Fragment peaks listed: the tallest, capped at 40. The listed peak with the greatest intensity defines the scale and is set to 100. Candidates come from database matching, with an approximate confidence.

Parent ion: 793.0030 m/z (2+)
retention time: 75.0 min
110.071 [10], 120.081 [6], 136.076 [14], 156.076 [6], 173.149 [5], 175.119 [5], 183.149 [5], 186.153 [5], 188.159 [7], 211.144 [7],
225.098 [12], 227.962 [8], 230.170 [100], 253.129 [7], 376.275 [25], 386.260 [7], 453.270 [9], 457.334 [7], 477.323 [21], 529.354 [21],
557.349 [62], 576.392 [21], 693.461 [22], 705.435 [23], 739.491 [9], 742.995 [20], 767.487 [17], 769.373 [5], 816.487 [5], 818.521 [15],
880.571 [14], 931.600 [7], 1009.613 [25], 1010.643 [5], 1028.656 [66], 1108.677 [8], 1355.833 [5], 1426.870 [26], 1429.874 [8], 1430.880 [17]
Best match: (+229.16)-VK(+100.02)PLLEVTK(+229.16)
Probability correct: 90%
Other possibilities: none
Chemical formula: C68[13C]8H131N13[15N]2O20
Monoisotopic mass: 1583.9904 Da
Share of listed intensity explained: 69%
Backbone bonds with an ion: 7 of 8
Measured neutral mass: 1583.991 Da
Interpreted peaks:
y1: 376.275
y2: 477.323
y3: 576.392
y4: 705.435
y5: 818.521
y6: 931.600
y7: 1028.656
b2: 557.349
b4: 767.487
b5: 880.571
b6: 1009.613
b7: 1108.677
y7-H2O: 1010.643
a2: 529.354
a4: 739.491
int. PL-CO: 183.149
int. PL: 211.144
int. PLLE: 453.270
whole tag: 230.170

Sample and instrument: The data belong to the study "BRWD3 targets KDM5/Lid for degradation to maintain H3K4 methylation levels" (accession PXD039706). Sample origin: Drosophila melanogaster. The peptides result from digestion with trypsin. The fragmentation method was HCD, and the measurements were made on Orbitrap Fusion.